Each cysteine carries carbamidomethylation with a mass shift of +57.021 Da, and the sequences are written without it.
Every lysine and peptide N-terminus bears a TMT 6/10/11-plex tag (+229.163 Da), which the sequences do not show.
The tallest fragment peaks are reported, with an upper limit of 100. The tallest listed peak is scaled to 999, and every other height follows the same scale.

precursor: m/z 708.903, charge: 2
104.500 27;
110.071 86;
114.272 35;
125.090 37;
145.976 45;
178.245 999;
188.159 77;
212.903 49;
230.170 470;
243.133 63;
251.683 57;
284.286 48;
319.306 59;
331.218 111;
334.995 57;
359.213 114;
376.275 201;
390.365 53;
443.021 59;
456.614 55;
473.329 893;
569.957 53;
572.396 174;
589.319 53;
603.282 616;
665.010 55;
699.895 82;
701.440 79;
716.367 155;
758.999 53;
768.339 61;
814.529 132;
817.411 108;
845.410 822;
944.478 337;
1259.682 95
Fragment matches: 230.170 cleaved tag; 243.133 int. IE; 331.218 a1; 359.213 b1; 376.275 y1; 473.329 y2; 572.396 y3; 603.282 b3; 699.895 prec-H2O++; 701.440 y4; 716.367 b4; 814.529 y5; 817.411 a5; 845.410 b5; 944.478 b6
Likeliest peptide: EEDIEVPK
Probability: 0.99
Competing matches: none in contention
PTMs: only the fixed ones
Formula: C57[13C]8H107N11[15N]2O21
Calculated mass: 1415.7914 Da
Bonds covered: 6 of 7
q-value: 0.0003
Taxon: Homo sapiens
Residues whose order the peaks leave open: E2-D3

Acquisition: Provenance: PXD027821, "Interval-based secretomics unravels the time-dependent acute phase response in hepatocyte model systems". The sample comes from Homo sapiens. Sample details: material: secretome (cell culture supernatant). For digestion, trypsin was used. Instrument = Q Exactive.